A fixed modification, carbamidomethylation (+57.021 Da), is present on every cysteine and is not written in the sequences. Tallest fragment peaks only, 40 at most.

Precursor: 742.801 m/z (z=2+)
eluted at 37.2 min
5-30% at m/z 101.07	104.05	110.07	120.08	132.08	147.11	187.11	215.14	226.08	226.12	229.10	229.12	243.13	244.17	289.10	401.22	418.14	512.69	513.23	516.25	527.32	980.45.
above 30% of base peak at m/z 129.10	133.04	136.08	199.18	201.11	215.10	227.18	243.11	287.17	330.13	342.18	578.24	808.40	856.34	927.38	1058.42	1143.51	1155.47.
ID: VDDPMANGGDHDEL
Conf.: fairly high
Alternative assignments: n/a
Modifications: none; Bond coverage: 6 of 13; From protein: Reticulocalbin-2-like (LOC116288785, A0A6P8HFX3); Protein positions: 357-370; Observed mass: 1483.587 Da; Termini: one end was not made by the enzyme; Order not fixed by the main ion series: V1-D2, N7-D10, H11-L14
Labelled peaks: 513.23 y(4), 856.34 y(8), 927.38 y(9), 1058.42 y(10), 1155.47 y(11), 578.24 y(11)^2, 215.10 b(2), 330.13 b(3), 243.13 y(2)-H2O, 187.11 a(2), 243.11 internal ANG, 104.05 imm(M), 110.07 imm(H)

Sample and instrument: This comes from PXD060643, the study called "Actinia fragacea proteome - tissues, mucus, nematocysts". Sample source (organism): Actinia fragacea. Experimental condition: extract: SDT buffer protein extract, trypsin digest. Digestion: trypsin. Fragmentation by HCD; spectra measured on Q Exactive HF.